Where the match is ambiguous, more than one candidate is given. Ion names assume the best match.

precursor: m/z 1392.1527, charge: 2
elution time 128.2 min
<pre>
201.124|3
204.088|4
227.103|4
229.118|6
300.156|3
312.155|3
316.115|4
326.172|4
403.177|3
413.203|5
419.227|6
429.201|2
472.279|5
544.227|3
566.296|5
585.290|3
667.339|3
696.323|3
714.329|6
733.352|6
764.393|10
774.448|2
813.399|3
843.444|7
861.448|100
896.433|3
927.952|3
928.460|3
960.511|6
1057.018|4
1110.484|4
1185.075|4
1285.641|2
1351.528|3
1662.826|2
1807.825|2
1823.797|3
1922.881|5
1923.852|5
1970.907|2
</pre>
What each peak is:
y5+: 419.23
y6+ +F: 566.30
y7+ +T: 667.34
y8+ +P: 764.39
y9+ +P: 861.45
y10+ +V: 960.51
y13+ +STH: 1285.64
y17+: 1807.83
y18+ +Y: 1970.91
b2+ +VE: 229.12
b3+ +A: 300.16
b4+ +E: 429.20
b5+ +D: 544.23
b7+ +LG: 714.33
b8+ +V: 813.40
b16+: 1823.80
b17+ +V: 1922.88
y9-H2O+: 843.44
b7-H2O+: 696.32
a2+: 201.12
AED internal: 316.12
Candidate peptides:
1) VEAEDLGVYFC[Carbamidomethyl]SQSTHVPPTFGGGTK	99%
Modifications: carbamidomethylation on C11; Explained intensity: 73%; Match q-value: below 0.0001; Measured neutral mass: 2782.291 Da

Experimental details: The protease used was trypsin. Instrument: Q Exactive HF, HCD.